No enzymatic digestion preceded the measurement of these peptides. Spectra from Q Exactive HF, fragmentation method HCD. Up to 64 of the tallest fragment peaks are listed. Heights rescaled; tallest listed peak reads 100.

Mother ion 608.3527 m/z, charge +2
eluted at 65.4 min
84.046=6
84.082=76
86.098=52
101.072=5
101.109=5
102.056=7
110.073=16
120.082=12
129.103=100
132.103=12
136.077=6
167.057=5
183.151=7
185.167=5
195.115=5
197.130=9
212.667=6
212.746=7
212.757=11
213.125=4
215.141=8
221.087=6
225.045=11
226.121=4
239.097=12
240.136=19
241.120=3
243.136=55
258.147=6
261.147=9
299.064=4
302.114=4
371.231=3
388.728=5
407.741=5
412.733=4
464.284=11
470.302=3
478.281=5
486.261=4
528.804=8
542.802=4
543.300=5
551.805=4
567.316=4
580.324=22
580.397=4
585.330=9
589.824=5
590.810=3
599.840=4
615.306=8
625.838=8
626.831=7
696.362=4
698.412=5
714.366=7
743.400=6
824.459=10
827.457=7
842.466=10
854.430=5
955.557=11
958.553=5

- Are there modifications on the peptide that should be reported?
  No, none.

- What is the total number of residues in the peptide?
  10 amino acid residues.

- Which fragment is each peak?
  84.046 -> imm E-H2O, 84.082 -> imm K-NH3, 86.098 -> imm L/I, 101.109 -> a1, 102.056 -> imm E, 132.103 -> y1, 240.136 -> b2-H2O, 241.120 -> b2-NH3, 243.136 -> y2-H2O, 258.147 -> b2, 261.147 -> y2, 371.231 -> b3, 412.733 -> b7-H2O++, 470.302 -> int(KVIE), 478.281 -> b8++, 486.261 -> int(LEDK), 542.802 -> b9++, 543.300 -> b9++ M+1, 599.840 -> prec-NH3++, 615.306 -> b5, 698.412 -> y6-H2O, 743.400 -> b6, 824.459 -> b7-H2O, 827.457 -> y7-H2O, 842.466 -> b7, 955.557 -> b8, 958.553 -> y8

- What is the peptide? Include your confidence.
  KELEDKVIEL (99%)